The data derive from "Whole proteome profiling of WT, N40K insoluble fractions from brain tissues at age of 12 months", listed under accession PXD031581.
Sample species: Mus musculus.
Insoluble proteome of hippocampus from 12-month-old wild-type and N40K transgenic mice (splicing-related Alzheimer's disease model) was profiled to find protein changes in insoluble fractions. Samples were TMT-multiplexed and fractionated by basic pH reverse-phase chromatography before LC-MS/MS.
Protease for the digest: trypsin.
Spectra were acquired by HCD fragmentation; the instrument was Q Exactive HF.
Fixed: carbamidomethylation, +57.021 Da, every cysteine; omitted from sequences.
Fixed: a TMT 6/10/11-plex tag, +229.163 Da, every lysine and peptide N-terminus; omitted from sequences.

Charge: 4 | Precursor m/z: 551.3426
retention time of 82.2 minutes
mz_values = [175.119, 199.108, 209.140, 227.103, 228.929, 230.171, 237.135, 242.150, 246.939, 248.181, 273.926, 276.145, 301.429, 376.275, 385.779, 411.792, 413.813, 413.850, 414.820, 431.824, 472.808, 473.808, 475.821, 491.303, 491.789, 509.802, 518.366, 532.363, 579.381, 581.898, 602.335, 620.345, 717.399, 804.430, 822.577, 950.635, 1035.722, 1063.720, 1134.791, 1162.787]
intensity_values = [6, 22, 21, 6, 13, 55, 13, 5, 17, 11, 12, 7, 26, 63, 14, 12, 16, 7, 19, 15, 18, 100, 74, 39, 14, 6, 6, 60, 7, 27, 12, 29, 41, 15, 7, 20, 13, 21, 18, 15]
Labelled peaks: 199.108: internal PE-CO, 209.140: internal VH-CO, 227.103: internal PE, 230.171: whole tag, 237.135: internal VH, 242.150: internal LQ, 376.275: y1, 411.792: b5++, 475.821: b6++, 491.303: y2, 532.363: b7++, 579.381: b3-NH3, 581.898: b8++, 602.335: y3-H2O, 620.345: y3, 717.399: y4, 804.430: y5, 822.577: b5, 950.635: b6, 1035.722: a7, 1063.720: b7, 1134.791: a8, 1162.787: b8
Putative IDs:
1. RPLILQLVHVSPEDK	confident, 99%
Monoisotopic mass: 2201.3302 Da
Precursor error: +5.0 ppm
Explained intensity: 66%
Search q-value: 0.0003
Protein: Dynamin-1-like protein (Dnm1l, Q8K1M6)
Location: 61-75
Taxon: Mus musculus
Stretches of unproven order: R1-L5, H9-V10